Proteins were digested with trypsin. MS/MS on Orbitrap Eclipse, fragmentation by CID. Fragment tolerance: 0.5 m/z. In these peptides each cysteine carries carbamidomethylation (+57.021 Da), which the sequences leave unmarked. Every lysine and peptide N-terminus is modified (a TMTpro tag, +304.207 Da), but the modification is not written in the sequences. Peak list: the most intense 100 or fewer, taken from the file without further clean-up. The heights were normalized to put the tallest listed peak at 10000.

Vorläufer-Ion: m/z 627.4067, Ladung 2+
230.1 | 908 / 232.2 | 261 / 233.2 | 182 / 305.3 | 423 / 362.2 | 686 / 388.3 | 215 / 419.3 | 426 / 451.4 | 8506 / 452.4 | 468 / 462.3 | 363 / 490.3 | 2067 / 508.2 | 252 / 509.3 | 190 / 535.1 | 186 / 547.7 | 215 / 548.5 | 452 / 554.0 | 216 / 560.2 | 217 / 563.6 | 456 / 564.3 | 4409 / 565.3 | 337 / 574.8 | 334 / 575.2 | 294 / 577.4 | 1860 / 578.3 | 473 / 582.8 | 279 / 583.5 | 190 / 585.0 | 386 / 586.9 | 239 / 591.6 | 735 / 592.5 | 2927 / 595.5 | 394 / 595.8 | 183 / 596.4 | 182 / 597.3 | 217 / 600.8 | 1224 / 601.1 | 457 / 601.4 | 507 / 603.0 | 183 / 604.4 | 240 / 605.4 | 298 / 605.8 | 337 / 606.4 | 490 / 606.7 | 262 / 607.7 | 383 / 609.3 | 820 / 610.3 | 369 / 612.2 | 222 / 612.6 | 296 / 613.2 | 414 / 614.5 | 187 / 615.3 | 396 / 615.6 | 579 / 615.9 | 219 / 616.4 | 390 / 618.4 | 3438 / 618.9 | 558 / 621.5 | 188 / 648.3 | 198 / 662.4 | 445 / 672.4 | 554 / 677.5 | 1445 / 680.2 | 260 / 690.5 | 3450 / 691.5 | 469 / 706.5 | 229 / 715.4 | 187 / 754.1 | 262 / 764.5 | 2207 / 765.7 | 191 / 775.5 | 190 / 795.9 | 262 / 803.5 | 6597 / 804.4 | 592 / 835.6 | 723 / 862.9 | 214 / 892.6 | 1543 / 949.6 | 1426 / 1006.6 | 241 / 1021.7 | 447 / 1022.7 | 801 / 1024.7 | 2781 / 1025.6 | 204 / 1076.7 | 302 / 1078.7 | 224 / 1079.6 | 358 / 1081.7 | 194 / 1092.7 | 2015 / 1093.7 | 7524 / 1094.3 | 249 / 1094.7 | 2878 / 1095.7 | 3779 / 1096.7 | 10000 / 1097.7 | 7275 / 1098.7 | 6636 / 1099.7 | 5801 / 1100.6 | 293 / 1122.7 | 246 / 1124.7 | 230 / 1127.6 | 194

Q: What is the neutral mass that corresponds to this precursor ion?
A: Multiplying (m/z − 1.00728) by 2 gives a neutral mass of 1252.799 Da.

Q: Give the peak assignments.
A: 451.4 is y1 | 564.3 is y2 | 677.5 is y3 | 764.5 is y4 | 835.6 is y5 | 892.6 is y6 | 362.2 is b1 | 419.3 is b2 | 490.3 is b3 | 577.4 is b4 | 690.5 is b5 | 803.5 is b6 | 672.4 is b5-H2O | 462.3 is a3 | 662.4 is a5 | 618.4 is parent-H2O^2 | 452.4 is y1 isotope | 565.3 is y2 isotope | 578.3 is b4 isotope | 691.5 is b5 isotope | 804.4 is b6 isotope

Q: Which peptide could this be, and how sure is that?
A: GGASLIK
Estimated probability: 99%

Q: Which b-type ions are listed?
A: b1, b2, b3, b4, b5 and b6.

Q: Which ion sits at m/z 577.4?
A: The annotation at m/z 577.4 is b4, which stands for the first 4 residues (GGAS), charge 1+.

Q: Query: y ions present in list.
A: y1, y2, y3, y4, y5 and y6.